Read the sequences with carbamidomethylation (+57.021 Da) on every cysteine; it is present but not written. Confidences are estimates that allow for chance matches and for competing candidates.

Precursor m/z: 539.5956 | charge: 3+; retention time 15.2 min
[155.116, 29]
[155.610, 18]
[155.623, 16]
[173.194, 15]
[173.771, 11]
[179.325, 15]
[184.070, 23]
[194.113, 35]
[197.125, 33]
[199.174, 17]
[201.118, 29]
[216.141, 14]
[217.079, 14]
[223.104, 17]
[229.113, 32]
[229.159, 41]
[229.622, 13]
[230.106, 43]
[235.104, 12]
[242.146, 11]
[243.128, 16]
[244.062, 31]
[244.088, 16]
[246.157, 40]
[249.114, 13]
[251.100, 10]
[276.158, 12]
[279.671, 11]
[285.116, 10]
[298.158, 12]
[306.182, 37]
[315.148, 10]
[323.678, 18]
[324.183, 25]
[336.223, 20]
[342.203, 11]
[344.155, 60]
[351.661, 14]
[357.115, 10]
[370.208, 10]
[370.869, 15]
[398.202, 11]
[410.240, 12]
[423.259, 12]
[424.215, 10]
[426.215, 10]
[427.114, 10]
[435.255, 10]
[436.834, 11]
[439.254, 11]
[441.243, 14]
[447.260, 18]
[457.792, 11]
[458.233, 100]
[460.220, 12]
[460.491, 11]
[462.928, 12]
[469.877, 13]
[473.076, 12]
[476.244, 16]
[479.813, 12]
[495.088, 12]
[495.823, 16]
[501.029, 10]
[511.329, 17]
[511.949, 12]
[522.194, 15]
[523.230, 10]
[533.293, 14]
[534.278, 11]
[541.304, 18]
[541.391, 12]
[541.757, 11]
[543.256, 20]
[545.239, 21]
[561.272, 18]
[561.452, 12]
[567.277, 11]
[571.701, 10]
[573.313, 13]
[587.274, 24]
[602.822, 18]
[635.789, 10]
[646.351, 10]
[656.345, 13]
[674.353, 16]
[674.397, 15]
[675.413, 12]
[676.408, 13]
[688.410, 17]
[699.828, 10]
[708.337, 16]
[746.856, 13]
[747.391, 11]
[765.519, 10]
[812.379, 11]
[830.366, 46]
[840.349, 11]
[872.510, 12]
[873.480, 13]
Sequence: QAIM[Oxidation]TILDQEPDAR - highly likely, 95%
Mods: oxidation on M4; Chemical formula: C67H113N19O25S; Backbone bonds with an ion: 7 of 13; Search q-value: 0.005; Observed mass: 1615.765 Da
Assigned peaks:
y4++	229.622
y2+	246.157
ILD internal	342.203
y3-NH3+	344.155
y4+	458.233
b4+	460.220
b5-H2O+	543.256
b5+	561.272
y5+	587.274
b6-H2O+	656.345
b6+	674.353
y7+	830.366

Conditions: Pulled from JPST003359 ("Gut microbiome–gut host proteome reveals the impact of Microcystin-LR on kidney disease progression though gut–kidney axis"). Conditions of this sample: treatment: microcystin-LR. Peptides were produced with trypsin as the protease.